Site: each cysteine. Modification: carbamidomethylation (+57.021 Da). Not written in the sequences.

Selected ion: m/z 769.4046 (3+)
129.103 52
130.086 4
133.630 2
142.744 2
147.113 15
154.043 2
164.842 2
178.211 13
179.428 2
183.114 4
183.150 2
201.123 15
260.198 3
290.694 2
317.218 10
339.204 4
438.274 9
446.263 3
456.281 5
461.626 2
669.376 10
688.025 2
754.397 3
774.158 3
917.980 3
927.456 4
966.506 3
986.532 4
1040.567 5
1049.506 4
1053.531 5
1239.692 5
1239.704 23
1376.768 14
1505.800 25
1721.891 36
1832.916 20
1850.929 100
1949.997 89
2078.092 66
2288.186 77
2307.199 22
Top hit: EVKVETDEHPRPQTTIEGLK
Est. probability: 0.99
Modified residues: none
Molecular formula: C99H164N28O35
Backbone bonds with an ion: 11 of 19
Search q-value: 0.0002
Protein match: 3-ketoacyl-CoA thiolase, mitochondrial (LOC113502224, A0A7E5WFP5)
Location: 216-235
Organism: Trichoplusia ni
Measured neutral mass: 2305.192 Da
Explained peaks:
129.103 52 y(1)-H2O
130.086 4 y(1)-NH3
133.630 2 unknown
142.744 2 unknown
147.113 15 y(1)
154.043 2 unknown
164.842 2 unknown
178.211 13 unknown
179.428 2 unknown
183.114 4 unknown
183.150 2 unknown
201.123 15 a(2)
260.198 3 y(2)
290.694 2 unknown
317.218 10 y(3)
339.204 4 b(3)-H2O
438.274 9 b(4)-H2O
446.263 3 y(4)
456.281 5 b(4)
461.626 2 unknown
669.376 10 unknown
688.025 2 unknown
754.397 3 unknown
774.158 3 unknown
917.980 3 unknown
927.456 4 unknown
966.506 3 y(17)-H2O++
986.532 4 unknown
1040.567 5 unknown
1049.506 4 b(9)-H2O
1053.531 5 unknown
1239.692 5 unknown
1239.704 23 y(11)
1376.768 14 y(12)
1505.800 25 y(13)
1721.891 36 y(15)
1832.916 20 y(16)-H2O
1850.929 100 y(16)
1949.997 89 y(17)
2078.092 66 y(18)
2288.186 77 unknown
2307.199 22 unknown

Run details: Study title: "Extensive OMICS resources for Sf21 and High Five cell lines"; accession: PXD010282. Species in the dataset: Spodoptera frugiperda and Trichoplusia ni. Experimental condition: strain: High Five; material: cells; extract: tryptic peptides, high pH reversed-phase prefractionated; method: MaxQuant Andromeda peak list, HCD FTMS. The proteins had been digested by trypsin. These are deconvoluted peaks, so an ion of higher charge, the precursor included, can appear at its 1+ m/z.